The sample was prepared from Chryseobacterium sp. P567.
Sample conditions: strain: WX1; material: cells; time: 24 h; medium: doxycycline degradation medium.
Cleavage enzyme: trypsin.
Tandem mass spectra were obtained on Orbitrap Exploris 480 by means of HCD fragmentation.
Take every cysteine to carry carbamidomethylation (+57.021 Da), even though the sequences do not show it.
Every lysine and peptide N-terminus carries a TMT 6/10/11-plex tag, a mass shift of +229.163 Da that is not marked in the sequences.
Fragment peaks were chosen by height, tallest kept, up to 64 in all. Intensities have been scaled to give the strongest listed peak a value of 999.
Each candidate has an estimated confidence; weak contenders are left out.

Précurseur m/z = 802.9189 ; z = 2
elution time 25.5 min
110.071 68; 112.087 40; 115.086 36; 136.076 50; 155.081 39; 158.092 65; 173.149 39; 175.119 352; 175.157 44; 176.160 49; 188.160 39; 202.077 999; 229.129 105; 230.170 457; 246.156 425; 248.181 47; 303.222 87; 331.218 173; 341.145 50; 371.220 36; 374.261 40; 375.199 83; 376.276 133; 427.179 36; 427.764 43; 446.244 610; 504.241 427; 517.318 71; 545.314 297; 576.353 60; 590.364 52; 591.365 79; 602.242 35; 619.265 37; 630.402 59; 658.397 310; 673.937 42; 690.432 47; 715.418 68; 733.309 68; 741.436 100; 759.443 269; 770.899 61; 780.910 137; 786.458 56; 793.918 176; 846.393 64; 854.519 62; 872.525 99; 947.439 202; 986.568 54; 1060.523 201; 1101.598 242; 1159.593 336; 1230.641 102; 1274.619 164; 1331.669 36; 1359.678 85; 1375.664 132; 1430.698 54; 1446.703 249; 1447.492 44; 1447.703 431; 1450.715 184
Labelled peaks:
175.119  y1+
246.156  y2+
375.199  y3+
504.241  y4+
619.265  y5+
733.309  y6+
846.393  y7+
947.439  y8+
1060.523  y9+
1159.593  y10+
1274.619  y11+
331.218  b1+
446.244  b2+
545.314  b3+
658.397  b4+
759.443  b5+
872.525  b6+
986.568  b7+
1101.598  b8+
1230.641  b9+
1359.678  b10+
158.092  y1-NH3+
229.129  y2-NH3+
602.242  y5-NH3+
741.436  b5-H2O+
854.519  b6-H2O+
303.222  a1+
517.318  a3+
630.402  a4+
793.918  prec-H2O++
112.087  R-NH3 immonium
230.170  tag ion
Assignment: TDVITINDEEAR (prob. 0.99)
Matched intensity: 63%; Backbone bonds with an ion: 11 of 11; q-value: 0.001